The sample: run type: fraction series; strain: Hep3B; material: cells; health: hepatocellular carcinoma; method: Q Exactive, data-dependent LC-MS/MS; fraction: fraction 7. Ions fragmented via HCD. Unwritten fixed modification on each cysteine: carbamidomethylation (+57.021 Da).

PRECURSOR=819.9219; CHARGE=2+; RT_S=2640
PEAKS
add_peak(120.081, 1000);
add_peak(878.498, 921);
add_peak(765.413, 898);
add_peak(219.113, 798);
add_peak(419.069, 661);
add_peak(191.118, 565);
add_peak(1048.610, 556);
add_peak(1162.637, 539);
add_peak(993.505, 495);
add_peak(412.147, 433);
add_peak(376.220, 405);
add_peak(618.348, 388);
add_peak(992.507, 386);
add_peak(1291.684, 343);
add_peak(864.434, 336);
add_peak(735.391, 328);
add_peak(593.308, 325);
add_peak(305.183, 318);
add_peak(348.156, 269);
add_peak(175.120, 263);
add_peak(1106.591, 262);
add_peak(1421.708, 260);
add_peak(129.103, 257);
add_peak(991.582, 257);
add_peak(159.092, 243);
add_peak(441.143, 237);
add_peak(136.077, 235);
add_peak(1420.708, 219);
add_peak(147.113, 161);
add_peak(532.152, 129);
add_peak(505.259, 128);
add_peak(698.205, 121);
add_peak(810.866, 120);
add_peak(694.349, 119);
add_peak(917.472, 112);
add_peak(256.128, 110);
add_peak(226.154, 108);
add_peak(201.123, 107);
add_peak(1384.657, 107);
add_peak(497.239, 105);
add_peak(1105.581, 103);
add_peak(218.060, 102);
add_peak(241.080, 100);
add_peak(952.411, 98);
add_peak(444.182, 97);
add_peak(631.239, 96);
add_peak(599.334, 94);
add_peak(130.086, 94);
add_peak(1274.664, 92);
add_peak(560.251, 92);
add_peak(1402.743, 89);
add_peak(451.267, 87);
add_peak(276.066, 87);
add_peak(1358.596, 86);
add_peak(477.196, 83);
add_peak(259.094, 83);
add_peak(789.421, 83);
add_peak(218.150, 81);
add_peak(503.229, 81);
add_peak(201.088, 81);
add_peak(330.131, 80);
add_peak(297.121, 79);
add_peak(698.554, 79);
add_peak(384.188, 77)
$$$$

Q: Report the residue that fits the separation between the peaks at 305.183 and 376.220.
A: Subtraction gives 71.037, which matches the residue mass of alanine (A) (71.037).

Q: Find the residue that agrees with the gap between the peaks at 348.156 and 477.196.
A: With a residue mass of 129.043, glutamate (E) matches the gap of 129.040.

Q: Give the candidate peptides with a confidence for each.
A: {"FAEENGLLFLEASAK": "99%"}

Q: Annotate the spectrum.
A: 120.081 imm. F; 129.103 y_1-H2O; 130.086 y_1-NH3; 147.113 y_1; 191.118 a_2; 201.088 internal-AE; 201.123 y_2-NH3; 218.150 y_2; 219.113 b_2; 241.080 internal-EE-H2O; 259.094 internal-EE; 305.183 y_3; 330.131 internal-AEE; 348.156 b_3; 376.220 y_4; 477.196 b_4; 505.259 y_5; 618.348 y_6; 631.239 b_6-NH3; 765.413 y_7; 878.498 y_8; 991.582 y_9; 1048.610 y_10; 1162.637 y_11; 1274.664 y_12-NH3; 1291.684 y_12; 1421.708 b_13

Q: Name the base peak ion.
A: Ion imm. F is the peak at m/z 120.081: the immonium ion of phenylalanine.

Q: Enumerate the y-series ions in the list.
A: y1, y2, y3, y4, y5, y6, y7, y8, y9, y10, y11 and y12.

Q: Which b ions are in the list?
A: b2, b3, b4 and b13.

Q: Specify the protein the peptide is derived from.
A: Ras-related protein Rab-14 (RAB14, P61106), residues 142 to 156.